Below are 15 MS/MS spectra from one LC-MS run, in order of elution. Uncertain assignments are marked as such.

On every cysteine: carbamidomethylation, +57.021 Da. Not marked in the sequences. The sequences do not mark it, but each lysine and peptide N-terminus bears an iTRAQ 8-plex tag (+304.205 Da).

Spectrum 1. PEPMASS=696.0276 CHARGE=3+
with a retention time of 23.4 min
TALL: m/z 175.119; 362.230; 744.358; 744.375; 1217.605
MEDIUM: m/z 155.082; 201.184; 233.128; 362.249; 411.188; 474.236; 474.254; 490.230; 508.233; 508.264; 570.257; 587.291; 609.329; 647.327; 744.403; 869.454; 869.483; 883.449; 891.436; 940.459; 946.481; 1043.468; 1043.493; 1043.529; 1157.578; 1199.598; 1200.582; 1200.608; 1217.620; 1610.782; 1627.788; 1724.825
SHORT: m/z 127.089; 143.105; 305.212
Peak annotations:
- 1217.61: y10
- 362.23: b1
- 744.38: y6
- 175.12: y1
- 411.19: internal PPTD
- 940.46: y8-NH3
- 1200.58: y10-NH3
- 869.45: b6
- 1724.83: y15
- 1627.79: y14
- 570.26: internal PPPYD
- 647.33: y5
- 1199.60: y10-H2O
- 883.45: y7-NH3
- 1610.78: y14-NH3
- 1043.53: precursor++
- 305.21: whole tag
Call: GPPPTDPYGRPPPYDR, 90%
Modified residues: only the fixed ones
Calculated mass: 2085.0586 Da
Matched intensity: 52%
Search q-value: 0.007
Protein match: Cleavage and polyadenylation specificity factor subunit 6 (CPSF6, A0ABI7WX50)
Position in protein: 414-429
Observed mass: 2085.061 Da

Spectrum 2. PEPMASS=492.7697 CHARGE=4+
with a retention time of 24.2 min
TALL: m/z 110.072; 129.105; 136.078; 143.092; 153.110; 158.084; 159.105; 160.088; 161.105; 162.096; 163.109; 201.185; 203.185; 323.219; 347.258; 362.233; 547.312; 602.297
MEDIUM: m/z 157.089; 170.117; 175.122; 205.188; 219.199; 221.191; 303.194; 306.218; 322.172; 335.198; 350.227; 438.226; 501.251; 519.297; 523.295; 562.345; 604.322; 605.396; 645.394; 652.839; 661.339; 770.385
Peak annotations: none made
Call: unknown
Observed mass: 1967.050 Da

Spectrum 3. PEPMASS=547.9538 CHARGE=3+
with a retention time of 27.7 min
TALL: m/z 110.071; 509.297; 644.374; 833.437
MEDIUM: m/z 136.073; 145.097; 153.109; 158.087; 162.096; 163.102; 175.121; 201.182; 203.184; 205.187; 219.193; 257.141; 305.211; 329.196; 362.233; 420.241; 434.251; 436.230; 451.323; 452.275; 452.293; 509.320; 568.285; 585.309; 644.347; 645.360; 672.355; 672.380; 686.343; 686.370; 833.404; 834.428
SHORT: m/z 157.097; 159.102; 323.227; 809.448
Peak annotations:
- 110.07: imm H
- 509.30: b2
- 833.44: y7
- 644.37: a3
- 672.36: b3
- 452.28: b1
- 136.07: imm Y
- 686.37: y6
- 305.21: whole tag
- 585.31: y5
- 329.20: y3
- 175.12: y1
- 568.29: y5-NH3
Call: FGYHFTQQGPR, 99%
Modified residues: only the fixed ones
Calculated mass: 1640.8366 Da
Matched intensity: 54%
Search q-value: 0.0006
Observed mass: 1640.840 Da

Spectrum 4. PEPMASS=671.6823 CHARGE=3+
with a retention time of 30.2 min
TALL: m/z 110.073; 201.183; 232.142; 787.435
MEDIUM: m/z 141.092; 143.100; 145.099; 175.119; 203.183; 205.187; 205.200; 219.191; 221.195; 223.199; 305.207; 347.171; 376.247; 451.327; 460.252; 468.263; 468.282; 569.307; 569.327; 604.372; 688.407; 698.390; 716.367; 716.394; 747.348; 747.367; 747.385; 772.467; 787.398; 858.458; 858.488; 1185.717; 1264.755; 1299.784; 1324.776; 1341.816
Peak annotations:
- 110.07: imm H
- 787.44: b4
- 858.46: b5
- 716.39: b3
- 468.28: b1
- 772.47: y4
- 569.33: b2
- 688.41: a3
- 451.33: y1
- 698.39: b3-H2O
Call: YTFAAHMDGTYK, 99%
Modified residues: only the fixed ones
Calculated mass: 2012.0287 Da
Matched intensity: 29%
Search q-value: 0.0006
Protein match: GOLD domain-containing protein (TMED2, A0ABI7ZMR5)
Position in protein: 80-91
Observed mass: 2012.025 Da

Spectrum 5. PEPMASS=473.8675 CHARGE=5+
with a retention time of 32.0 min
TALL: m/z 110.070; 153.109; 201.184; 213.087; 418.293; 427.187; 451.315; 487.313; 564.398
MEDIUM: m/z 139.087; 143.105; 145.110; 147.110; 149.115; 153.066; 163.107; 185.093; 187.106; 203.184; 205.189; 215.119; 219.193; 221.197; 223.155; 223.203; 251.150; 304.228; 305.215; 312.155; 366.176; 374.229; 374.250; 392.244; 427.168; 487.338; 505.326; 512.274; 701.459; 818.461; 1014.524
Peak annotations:
- 451.32: y1
- 487.31: b2-H2O
- 110.07: imm H
- 564.40: y2
- 505.33: b2
- 392.24: b1
- 818.46: b5
Call: SITPDHPM(ox)FIASPSLK, 90%
Modified residues: oxidation on M8
Calculated mass: 2364.2973 Da
Matched intensity: 35%
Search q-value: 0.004
Observed mass: 2364.301 Da

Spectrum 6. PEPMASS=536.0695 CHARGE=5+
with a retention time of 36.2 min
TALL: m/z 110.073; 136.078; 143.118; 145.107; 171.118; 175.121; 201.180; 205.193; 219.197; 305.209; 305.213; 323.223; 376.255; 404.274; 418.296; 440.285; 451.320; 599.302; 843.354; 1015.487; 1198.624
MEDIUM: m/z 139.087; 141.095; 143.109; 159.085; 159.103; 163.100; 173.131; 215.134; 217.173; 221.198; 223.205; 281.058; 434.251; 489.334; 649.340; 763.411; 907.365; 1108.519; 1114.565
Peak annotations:
- 1015.49: b6
- 305.21: whole tag
- 175.12: y1
- 110.07: imm H
- 599.30: b8-H2O++
- 376.26: b1
- 489.33: b2
- 763.41: b4
- 907.37: y7
- 649.34: b9-NH3++
- 1114.57: b7
Call: ALCNHDVTVTAIGIGDM(ox)FHER, 90%
Modified residues: oxidation on M17
Calculated mass: 2675.3103 Da
Matched intensity: 30%
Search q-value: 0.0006
Protein match: VWFA domain-containing protein (COL6A2, A0ABI8AFK9)
Position in protein: 750-770
Observed mass: 2675.311 Da

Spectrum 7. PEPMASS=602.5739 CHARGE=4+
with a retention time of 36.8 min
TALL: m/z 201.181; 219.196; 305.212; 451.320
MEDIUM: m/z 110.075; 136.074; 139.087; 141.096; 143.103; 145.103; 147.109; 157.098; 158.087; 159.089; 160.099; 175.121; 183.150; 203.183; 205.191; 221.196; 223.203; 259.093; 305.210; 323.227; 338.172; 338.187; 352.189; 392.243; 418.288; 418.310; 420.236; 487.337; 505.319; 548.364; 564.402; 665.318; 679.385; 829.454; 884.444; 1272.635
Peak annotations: none made
Call: not identified
Observed mass: 2406.266 Da

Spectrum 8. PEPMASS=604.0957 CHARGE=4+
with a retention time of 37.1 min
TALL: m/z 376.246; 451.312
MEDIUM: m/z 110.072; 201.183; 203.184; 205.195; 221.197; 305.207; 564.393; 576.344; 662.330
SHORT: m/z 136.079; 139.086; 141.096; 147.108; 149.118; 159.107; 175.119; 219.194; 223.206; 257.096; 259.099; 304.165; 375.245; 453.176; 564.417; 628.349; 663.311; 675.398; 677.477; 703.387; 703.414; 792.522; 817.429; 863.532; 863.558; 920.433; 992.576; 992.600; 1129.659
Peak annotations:
- 376.25: b1
- 451.31: y1
- 110.07: imm H
- 576.34: a3
- 564.39: y2
- 703.41: b4
- 992.60: y6
- 863.56: y5
- 453.18: internal HEAD
- 1129.66: y7
- 677.48: y3
- 792.52: y4
Call: APMVNPTLGVHEADLLK, 99%
Modified residues: only the fixed ones
Calculated mass: 2412.3660 Da
Matched intensity: 49%
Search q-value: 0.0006
Protein match: proton-translocating NAD(P)(+) transhydrogenase (NNT, A0ABI7ZK95)
Position in protein: 132-148
Observed mass: 2412.354 Da

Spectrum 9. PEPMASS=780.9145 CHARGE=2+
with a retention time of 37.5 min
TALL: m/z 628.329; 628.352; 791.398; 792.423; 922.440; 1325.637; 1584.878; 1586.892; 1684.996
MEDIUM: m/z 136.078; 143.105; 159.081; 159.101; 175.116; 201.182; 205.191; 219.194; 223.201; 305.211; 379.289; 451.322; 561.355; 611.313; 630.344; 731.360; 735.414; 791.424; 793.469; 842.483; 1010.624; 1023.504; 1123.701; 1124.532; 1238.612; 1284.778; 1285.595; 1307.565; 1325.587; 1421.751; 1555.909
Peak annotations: none made
Call: unidentified
Observed mass: 1559.814 Da

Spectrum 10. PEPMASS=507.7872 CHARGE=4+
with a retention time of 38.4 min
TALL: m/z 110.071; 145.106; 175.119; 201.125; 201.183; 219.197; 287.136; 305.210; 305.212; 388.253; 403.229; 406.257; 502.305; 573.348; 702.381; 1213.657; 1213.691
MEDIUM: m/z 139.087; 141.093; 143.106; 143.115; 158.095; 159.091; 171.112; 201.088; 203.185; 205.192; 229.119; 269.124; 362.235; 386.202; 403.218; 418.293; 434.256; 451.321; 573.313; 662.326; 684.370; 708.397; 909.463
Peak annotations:
- 175.12: y1
- 502.31: y4
- 702.38: y6
- 305.21: whole tag
- 406.26: b1
- 1213.66: b5
- 403.23: y3
- 287.14: y2-NH3
- 684.37: y6-H2O
- 158.10: y1-NH3
- 386.20: y3-NH3
Call: TMKEDLEAVVER, 99%
Modified residues: only the fixed ones
Calculated mass: 2027.1182 Da
Matched intensity: 34%
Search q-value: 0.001
Protein match: TNF alpha induced protein 2 (TNFAIP2, A0ABI7X1I2)
Position in protein: 313-324
Observed mass: 2027.120 Da

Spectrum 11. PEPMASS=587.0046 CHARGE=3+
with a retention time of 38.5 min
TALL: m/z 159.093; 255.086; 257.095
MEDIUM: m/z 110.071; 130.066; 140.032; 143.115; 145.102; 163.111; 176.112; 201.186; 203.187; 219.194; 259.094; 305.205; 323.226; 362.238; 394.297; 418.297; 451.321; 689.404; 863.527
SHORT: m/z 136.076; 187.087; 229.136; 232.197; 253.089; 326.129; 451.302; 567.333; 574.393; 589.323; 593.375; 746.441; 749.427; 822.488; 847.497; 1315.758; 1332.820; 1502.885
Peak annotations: none made
Call: unidentified
Observed mass: 1757.992 Da

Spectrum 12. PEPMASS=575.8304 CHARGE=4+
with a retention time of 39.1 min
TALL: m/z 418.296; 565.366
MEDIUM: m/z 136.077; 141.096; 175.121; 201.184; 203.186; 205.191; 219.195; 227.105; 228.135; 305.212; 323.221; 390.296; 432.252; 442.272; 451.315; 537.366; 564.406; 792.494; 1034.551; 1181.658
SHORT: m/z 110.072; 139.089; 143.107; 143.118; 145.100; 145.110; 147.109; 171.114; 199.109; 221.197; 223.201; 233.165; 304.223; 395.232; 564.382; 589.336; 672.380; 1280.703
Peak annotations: none made
Call: unknown
Observed mass: 2299.292 Da

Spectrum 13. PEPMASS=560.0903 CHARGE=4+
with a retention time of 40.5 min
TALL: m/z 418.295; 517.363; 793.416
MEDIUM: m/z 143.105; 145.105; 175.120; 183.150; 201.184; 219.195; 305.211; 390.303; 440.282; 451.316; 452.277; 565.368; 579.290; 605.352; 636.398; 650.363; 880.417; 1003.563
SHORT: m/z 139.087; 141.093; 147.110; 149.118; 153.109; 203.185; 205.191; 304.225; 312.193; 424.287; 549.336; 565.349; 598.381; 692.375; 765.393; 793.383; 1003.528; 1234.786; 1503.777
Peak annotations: none made
Call: unknown
Observed mass: 2236.332 Da

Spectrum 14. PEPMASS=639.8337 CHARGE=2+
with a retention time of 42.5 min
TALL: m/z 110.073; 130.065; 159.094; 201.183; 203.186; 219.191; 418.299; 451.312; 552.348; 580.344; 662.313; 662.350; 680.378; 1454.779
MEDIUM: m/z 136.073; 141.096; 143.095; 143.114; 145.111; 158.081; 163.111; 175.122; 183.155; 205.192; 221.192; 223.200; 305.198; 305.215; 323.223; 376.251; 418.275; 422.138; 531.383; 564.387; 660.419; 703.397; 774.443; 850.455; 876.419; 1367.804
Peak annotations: none made
Call: not identified
Observed mass: 1277.653 Da

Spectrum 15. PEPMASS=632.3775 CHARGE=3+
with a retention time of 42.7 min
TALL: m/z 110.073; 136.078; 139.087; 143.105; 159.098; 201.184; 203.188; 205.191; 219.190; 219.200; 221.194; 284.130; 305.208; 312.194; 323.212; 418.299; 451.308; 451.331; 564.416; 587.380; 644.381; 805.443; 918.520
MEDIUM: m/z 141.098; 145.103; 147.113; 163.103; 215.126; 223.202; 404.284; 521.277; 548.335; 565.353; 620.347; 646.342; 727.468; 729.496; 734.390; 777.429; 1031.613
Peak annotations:
- 110.07: imm H
- 805.44: b5
- 918.52: b6
- 136.08: imm Y
- 620.35: b3
- 1031.61: b7
- 727.47: y3
- 734.39: b4
Call: SEVNAIIHYLK, 65% or something else, 35%
Observed mass: 1894.111 Da

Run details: The sample was prepared from Felis catus. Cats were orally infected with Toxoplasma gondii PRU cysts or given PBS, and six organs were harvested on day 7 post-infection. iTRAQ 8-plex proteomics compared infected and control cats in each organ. Recorded for this sample: time: 7 days post-infection. The protein sample was treated with trypsin for digestion. Analysis was carried out on TripleTOF 5600.